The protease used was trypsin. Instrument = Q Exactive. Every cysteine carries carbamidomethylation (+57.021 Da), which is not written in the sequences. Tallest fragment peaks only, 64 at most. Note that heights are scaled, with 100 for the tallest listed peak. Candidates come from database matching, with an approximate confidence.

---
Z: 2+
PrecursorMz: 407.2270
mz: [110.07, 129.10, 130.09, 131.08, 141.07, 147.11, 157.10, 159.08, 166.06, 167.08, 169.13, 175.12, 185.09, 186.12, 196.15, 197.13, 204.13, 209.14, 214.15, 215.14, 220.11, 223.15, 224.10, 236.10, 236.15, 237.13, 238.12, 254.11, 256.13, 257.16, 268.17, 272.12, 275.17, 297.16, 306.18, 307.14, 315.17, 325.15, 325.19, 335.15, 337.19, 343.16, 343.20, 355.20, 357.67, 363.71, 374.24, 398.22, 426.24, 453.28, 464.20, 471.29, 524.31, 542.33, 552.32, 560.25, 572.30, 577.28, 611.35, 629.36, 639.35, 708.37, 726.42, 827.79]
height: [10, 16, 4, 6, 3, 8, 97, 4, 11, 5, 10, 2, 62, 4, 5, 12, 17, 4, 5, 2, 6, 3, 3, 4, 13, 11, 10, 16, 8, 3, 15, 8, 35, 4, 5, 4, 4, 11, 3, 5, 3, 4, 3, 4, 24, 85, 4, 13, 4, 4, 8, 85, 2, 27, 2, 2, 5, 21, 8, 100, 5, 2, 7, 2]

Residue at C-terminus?
Lysine, written K.

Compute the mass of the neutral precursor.
812.439 Da = 2 × (m/z − 1.00728).

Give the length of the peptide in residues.
The peptide is 9 residues long.

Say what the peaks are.
y1-H2O 129.10
y1-NH3 130.09
SA-CO internal 131.08
SA-H2O internal 141.07
y1 147.11
a2 157.10
SA internal 159.08
b2-H2O 167.08
PV-CO internal 169.13
b2 185.09
y2-H2O 186.12
PV internal 197.13
y2 204.13
y5 2+ 236.15
PSA-H2O internal 238.12
b3-H2O 254.11
PSA internal 256.13
y3-H2O 257.16
APV internal 268.17
b3 272.12
y3 275.17
y7-H2O 2+ 306.18
a4 315.17
b4-H2O 325.15
PVAG internal 325.19
b4 343.16
y8-NH3 2+ 355.20
y8 2+ 363.71
y4 374.24
parent-H2O 2+ 398.22
y5 471.29
y6 542.33
y7-H2O 611.35
y7 629.36
y8 726.42

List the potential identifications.
1. SPSAPVAGK [99%]

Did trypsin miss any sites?
Zero.